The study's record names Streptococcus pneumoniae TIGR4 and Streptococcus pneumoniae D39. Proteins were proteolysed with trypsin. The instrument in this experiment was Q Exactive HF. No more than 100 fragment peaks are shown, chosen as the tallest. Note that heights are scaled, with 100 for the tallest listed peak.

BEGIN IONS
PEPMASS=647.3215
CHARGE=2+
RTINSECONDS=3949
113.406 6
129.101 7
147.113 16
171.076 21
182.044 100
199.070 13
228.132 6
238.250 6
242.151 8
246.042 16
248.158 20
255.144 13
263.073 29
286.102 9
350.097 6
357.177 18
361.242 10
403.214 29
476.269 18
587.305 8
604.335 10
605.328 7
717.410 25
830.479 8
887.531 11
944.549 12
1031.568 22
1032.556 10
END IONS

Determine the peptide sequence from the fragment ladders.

At charge 2+, a precursor m/z of 647.3215 gives a neutral mass of 1292.628 Da.

Beginning at water plus a proton (19.018), read the y ions from the C-terminus:
y1 147.113: +128.095 = K
y2 248.158: +101.045 = T
y3 361.242: +113.084 = L/I
y4 476.269: +115.027 = D
y5 604.335: +128.066 = Q
y6 717.410: +113.075 = L/I
y8 887.531: +170.121 = tentatively A + V, or G + L/I, order unknown
y9 944.549: +57.018 = G
y10 1031.568: +87.019 = S
Last y ion to MH+: 262.07 = tentatively D + M(+15.99), or M + M, order unknown

b series (read from the N-terminus; start 1.007, a proton):
b2 263.073: +262.066 = tentatively D + M(+15.99), or M + M, order unknown
b3 350.097: +87.024 = S

That gives {262.066}SG{170.121}LQDLTK; these steps do not settle the rest. L is written for L/I.

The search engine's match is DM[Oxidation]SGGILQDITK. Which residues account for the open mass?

262.066: DM[Oxidation], 262.062 by calculation
170.121: GI, 170.106 by calculation
Whole peptide: calculated 1292.628 Da, measured 1292.628.

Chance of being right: 99%
What each peak is: 147.113: y1, 248.158: y2, 361.242: y3, 476.269: y4, 604.335: y5, 717.410: y6, 887.531: y8, 944.549: y9, 1031.568: y10, 263.073: b2, 350.097: b3, 129.101: y1-H2O, 587.305: y5-NH3, 199.070: b2-CH4SO, 286.102: b3-CH4SO, 228.132: int. GGI, 242.151: int. LQ, 357.177: int. LQD